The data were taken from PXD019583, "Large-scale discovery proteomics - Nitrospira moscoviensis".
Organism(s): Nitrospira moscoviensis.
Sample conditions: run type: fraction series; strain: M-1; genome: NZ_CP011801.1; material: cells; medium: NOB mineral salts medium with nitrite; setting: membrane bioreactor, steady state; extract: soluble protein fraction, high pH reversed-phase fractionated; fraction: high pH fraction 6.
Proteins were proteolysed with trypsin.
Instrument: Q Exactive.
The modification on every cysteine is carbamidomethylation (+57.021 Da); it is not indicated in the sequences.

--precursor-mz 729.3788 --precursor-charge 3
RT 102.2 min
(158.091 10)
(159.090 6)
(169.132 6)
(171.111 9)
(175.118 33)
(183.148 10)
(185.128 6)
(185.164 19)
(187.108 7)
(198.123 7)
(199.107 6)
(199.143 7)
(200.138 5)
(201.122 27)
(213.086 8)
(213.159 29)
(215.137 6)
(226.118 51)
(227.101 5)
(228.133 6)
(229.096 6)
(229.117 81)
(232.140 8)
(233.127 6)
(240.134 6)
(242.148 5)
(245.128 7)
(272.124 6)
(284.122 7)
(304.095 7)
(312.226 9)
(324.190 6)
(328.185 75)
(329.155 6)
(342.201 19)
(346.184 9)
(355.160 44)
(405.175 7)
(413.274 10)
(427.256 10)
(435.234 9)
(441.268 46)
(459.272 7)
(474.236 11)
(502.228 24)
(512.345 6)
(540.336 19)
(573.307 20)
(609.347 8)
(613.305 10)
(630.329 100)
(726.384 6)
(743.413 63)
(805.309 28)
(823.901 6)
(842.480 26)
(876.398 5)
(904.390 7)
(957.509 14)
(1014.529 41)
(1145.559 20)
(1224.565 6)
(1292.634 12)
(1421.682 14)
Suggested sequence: VEVLVPQEFMGDVIGNLNGR 0.99
Modifications: none
Calculated mass: 2185.1201 Da
Error: -2.5 ppm
Bonds covered: 16 of 19
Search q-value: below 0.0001
Measured neutral mass: 2185.115 Da
Ions assigned:
175.118 → y1
232.140 → y2
346.184 → y3
573.307 → y5
630.329 → y6
743.413 → y7
842.480 → y8
957.509 → y9
1014.529 → y10
1145.559 → y11
1292.634 → y12
1421.682 → y13
823.901 → y15^2+
229.117 → b2
328.185 → b3
441.268 → b4
540.336 → b5
158.091 → y1-NH3
329.155 → y3-NH3
613.305 → y6-NH3
726.384 → y7-NH3
201.122 → a2
413.274 → a4
512.345 → a5
171.111 → int IG
185.164 → int VL-CO
198.123 → int PQ-CO
200.138 → int NL-CO
213.159 → int VL
226.118 → int PQ
228.133 → int NL
272.124 → int GDV
304.095 → int MGD
312.226 → int VLV
324.190 → int EVL-H2O
342.201 → int EVL
355.160 → int PQE
405.175 → int QEF
502.228 → int PQEF